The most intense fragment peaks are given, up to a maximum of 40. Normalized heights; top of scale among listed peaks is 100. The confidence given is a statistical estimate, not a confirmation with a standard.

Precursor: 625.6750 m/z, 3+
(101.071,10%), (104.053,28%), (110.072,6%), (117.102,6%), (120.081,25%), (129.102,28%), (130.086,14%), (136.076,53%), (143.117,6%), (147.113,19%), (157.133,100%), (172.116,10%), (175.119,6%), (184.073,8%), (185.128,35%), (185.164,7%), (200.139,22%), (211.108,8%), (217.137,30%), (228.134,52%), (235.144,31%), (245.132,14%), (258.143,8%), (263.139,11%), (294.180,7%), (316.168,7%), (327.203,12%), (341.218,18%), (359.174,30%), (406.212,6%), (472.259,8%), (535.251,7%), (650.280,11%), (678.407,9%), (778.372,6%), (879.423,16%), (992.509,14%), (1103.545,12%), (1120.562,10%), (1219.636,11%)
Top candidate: AIMLNLVQLTKDEMQK
Posterior probability: 0.99
Also possible: nothing close
Error: +1.4 ppm
Intensity explained: 73%
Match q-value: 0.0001
Protein: Vacuolar protein sorting-associated protein 1 (NCU04100, Q7S7H9)
Location: 644-659
Organism: Neurospora crassa
Order not shown by the fragments: A1-I2, L4-L6, M14-Q15
Labelled peaks: 147.113 -> y1, 406.212 -> y3, 535.251 -> y4, 650.280 -> y5, 778.372 -> y6, 879.423 -> y7, 992.509 -> y8, 1120.562 -> y9, 1219.636 -> y10, 185.128 -> b2, 316.168 -> b3, 129.102 -> y1-H2O, 130.086 -> y1-NH3, 258.143 -> y2-NH3, 1103.545 -> y9-NH3, 157.133 -> a2, 200.139 -> int(LN-CO), 217.137 -> int(IM-CO), 228.134 -> int(LN), 245.132 -> int(IM), 327.203 -> int(NLV), 341.218 -> int(LNL), 359.174 -> int(MLN), 472.259 -> int(IMLN), 101.071 -> imm. Q, 104.053 -> imm. M

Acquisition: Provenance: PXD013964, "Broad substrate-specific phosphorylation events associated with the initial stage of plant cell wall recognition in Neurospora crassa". The biological source of the sample is Neurospora crassa. Recorded for this sample: strain: FGSC 2489; genotype: wild type; medium: Vogel's salts, pre-grown on 2% sucrose; treatment: glucomannodextrins; dose: 2 mM; time: 2 minute. Proteolytic enzyme: trypsin. These spectra were measured on Q Exactive.